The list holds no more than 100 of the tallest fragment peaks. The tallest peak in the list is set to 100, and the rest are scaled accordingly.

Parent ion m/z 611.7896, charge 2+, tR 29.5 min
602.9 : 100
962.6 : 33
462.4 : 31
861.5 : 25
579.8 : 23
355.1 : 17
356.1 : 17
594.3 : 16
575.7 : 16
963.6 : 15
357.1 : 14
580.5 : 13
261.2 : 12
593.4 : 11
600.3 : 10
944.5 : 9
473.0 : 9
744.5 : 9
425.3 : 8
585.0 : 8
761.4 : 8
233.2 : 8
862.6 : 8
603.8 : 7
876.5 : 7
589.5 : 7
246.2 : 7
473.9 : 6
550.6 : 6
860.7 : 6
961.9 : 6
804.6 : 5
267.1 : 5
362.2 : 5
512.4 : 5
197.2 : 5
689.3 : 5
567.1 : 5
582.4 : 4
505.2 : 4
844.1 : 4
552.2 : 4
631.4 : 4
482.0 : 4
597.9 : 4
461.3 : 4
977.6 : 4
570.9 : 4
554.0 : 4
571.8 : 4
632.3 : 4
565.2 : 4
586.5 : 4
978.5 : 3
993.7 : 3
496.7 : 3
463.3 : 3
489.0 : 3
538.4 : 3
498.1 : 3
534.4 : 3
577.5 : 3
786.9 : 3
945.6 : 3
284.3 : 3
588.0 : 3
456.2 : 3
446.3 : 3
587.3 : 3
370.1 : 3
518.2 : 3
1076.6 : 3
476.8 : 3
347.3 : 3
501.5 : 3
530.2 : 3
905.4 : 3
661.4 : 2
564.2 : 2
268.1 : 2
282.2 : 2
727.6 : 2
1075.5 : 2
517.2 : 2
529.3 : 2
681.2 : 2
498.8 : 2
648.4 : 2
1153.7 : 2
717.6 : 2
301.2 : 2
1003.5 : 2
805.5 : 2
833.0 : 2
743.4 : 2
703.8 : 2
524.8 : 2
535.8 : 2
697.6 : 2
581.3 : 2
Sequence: M[Oxidation]LTGDNIN[Deamidated]TAR, probability 0.98
Mods: oxidation on M1 and deamidation on N8
Elemental formula: C48H83N15O20S
Matched intensity: 44%
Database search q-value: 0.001
Order taken from the database: M1-L2, G4-D5, A10-R11
Annotation: 246.2 is y2; 347.3 is y3; 462.4 is y4; 861.5 is y8; 962.6 is y9; 261.2 is b2; 362.2 is b3; 534.4 is b5; 648.4 is b6; 761.4 is b7; 876.5 is b8; 977.6 is b9; 944.5 is y9-H2O; 473.0 is y9-H2O++; 631.4 is b6-NH3; 743.4 is b7-H2O; 744.5 is b7-NH3; 233.2 is a2; 602.9 is precursor-H2O++; 463.3 is y4 isotope; 862.6 is y8 isotope; 963.6 is y9 isotope

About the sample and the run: Species: Clostridioides difficile 050-P50-2011. The study examines how Clostridioides difficile adapts to iron limitation and what role the ferric uptake regulator Fur plays, using transcriptomics, proteomics and metabolomics. Wild type and a fur mutant were grown in minimal medium with low (0.2 µM) or high (15 µM) iron and harvested in exponential phase. Digestion of the proteins employed trypsin. Data were collected with CID fragmentation on LTQ Orbitrap Elite. The fragment scans are low resolution (about ±0.5 m/z).